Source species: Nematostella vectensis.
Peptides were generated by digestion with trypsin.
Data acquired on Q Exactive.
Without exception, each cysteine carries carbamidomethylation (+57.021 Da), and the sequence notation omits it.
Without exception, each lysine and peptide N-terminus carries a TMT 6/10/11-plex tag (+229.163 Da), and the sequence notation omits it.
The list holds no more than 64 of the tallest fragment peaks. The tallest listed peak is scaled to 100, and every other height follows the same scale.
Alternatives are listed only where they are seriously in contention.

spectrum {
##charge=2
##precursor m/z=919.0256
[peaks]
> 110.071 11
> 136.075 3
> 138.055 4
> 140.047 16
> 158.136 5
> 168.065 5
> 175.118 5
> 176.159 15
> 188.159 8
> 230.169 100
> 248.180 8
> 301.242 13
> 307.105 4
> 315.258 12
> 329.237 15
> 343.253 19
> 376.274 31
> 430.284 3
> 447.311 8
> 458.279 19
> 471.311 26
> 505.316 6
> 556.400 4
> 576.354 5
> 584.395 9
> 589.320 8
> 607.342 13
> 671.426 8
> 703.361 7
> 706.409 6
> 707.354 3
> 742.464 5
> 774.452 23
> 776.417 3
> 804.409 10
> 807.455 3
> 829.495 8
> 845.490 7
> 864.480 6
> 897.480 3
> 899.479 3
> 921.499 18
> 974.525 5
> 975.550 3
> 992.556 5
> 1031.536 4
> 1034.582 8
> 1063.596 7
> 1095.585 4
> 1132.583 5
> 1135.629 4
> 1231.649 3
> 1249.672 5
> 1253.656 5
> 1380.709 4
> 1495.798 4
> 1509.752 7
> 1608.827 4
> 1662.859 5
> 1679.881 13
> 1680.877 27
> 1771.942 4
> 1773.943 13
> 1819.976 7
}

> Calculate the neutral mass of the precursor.
A neutral mass of 1836.037 Da follows from (m/z − 1.00728) × 2.

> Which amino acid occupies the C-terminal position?
Lysine (K)

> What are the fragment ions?
imm Y = 136.075, intact tag = 230.169, a1+ = 315.258, b1+ = 343.253, y1+ = 376.274, b2+ = 471.311, y2+ = 505.316, a3+ = 556.400, y3+ = 576.354, b3+ = 584.395, b4+ = 671.426, b5+ = 742.464, y5+ = 774.452, b6+ = 829.495, y6+ = 845.490, b7+ = 992.556, b8+ = 1063.596, y8+ = 1095.585, y10+ = 1253.656

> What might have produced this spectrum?
IQISASYAPTAEK
Reliability: 99%

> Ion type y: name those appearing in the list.
y1, y2, y3, y5, y6, y8 and y10.

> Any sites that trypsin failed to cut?
Zero.

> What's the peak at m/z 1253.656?
m/z 1253.656 = y10+; the last 10 residues (SASYAPTAEK), charge 1+.